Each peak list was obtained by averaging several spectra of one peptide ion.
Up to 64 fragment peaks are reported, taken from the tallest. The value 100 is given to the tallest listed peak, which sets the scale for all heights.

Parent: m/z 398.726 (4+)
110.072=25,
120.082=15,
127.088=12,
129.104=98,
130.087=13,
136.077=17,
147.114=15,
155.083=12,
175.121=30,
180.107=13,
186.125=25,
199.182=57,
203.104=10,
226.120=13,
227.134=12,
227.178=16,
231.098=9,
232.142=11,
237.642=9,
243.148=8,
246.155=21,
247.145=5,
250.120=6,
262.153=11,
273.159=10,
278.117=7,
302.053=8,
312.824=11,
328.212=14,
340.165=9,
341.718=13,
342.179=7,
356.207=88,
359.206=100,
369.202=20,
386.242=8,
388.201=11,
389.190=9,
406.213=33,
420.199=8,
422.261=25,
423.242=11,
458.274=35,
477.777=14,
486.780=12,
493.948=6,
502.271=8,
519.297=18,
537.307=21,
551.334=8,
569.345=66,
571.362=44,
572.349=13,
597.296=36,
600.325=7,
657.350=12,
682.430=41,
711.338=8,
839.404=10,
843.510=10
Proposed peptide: KNYITESGKIVPSR
Chance of being right: 99%
Competing matches: none in contention
Mods: none
Molecular formula: C70H118N20O22
Calculated monoisotopic mass: 1590.8730 Da
Bonds covered: 10 of 13
Source protein: Small ribosomal subunit protein bS18 (rpsR, P0A7T7)
Location: 30-43
Peak identities: 136.077 imm. Y | 175.121 y_1 | 180.107 y_3²⁺ | 186.125 internal GK | 203.104 internal TE-CO | 226.120 b_2-NH3 | 231.098 internal TE | 243.148 b_2 | 250.120 internal NY-CO | 262.153 y_2 | 273.159 internal SGK | 278.117 internal NY | 341.718 y_6-NH3²⁺ | 342.179 y_3-NH3 | 359.206 y_3 | 386.242 internal SGKI | 388.201 b_3-H2O | 389.190 b_3-NH3 | 406.213 b_3 | 422.261 y_8²⁺ | 458.274 y_4 | 477.777 y_9-H2O²⁺ | 486.780 y_9²⁺ | 502.271 b_4-NH3 | 519.297 b_4 | 537.307 y_10²⁺ | 571.362 y_5 | 682.430 y_6-NH3 | 843.510 y_8

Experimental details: Organism: Escherichia coli. The peptide ions were fragmented by HCD.